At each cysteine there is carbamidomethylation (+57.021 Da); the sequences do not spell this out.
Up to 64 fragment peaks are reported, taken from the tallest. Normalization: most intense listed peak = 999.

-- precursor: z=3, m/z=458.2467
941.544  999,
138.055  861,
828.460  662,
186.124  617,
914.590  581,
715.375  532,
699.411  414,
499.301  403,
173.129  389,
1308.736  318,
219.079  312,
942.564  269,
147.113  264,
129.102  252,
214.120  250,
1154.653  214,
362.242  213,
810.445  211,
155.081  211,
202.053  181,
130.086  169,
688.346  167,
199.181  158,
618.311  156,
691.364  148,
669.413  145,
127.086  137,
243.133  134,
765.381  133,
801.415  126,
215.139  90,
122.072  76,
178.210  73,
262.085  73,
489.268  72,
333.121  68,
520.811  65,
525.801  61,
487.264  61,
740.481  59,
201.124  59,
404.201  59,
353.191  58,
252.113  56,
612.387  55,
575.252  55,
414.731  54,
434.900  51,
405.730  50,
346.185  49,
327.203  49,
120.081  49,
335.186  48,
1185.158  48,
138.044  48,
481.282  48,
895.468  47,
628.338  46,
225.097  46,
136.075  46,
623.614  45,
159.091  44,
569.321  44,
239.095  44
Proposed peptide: AM(ox)NVIESLHSKK
Probability correct: 99%
Lower-ranked matches: n/a
Modified residues: oxidation on M2; Theoretical neutral mass: 1371.7180 Da; Precursor error: +0.2 ppm; Share of listed intensity explained: 42%; Bonds covered: 9 of 11; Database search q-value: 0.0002; Precursor neutral mass: 1371.718 Da
Interpreted peaks:
147.113	y(1)
362.242	y(3)
499.301	y(4)
612.387	y(5)
699.411	y(6)
828.460	y(7)
414.731	y(7)^2
941.544	y(8)
520.811	y(9)^2
1154.653	y(10)
219.079	b(2)
333.121	b(3)
129.102	y(1)-H2O
130.086	y(1)-NH3
481.282	y(4)-H2O
810.445	y(7)-H2O
405.730	y(7)-H2O^2
569.321	y(10)-NH3^2
155.081	b(2)-CH4SO
327.203	internal NVI
335.186	internal HSK-H2O
353.191	internal HSK

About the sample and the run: Species listed for the study: Spodoptera frugiperda and Trichoplusia ni. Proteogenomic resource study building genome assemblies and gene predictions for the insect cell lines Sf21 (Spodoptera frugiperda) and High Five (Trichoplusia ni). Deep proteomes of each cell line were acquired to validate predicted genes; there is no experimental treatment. Conditions of this sample: strain: High Five; material: cells; extract: tryptic peptides, high pH reversed-phase prefractionated; method: MaxQuant Andromeda peak list, HCD FTMS. Digestion protease: trypsin. The software merged each recognised isotope cluster into one peak at charge 1.